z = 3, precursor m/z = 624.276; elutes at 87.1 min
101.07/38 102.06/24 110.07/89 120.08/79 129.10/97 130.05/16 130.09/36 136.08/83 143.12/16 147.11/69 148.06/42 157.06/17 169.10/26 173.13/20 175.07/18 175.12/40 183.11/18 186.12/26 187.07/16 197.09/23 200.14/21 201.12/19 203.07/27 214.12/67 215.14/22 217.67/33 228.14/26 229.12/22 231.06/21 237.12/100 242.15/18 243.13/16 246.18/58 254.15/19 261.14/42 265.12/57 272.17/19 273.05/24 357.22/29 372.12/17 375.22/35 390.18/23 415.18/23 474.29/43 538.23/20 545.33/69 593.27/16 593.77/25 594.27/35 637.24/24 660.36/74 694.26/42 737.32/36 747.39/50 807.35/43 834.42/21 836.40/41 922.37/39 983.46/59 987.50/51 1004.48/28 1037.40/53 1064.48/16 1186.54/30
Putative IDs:
1. C(pyrocam)EVQHGIDDSSDAVEVK, leaning, 75%
Precursor neutral mass: 1869.806 Da
Labelled peaks:
147.11  y1
246.18  y2
375.22  y3
474.29  y4
545.33  y5
660.36  y6
747.39  y7
834.42  y8
1064.48  y10
273.05  b2
372.12  b3
637.24  b5
694.26  b6
807.35  b7
922.37  b8
1037.40  b9
129.10  y1-H2O
130.09  y1-NH3
357.22  y3-H2O
415.18  int(DAVE)
101.07  immonium Q
102.06  immonium E
110.07  immonium H

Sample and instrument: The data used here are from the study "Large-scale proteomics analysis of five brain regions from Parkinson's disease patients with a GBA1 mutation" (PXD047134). Source organism: Homo sapiens. The enzyme used for digestion was trypsin. Note that the data were acquired on Q Exactive HF with HCD fragmentation.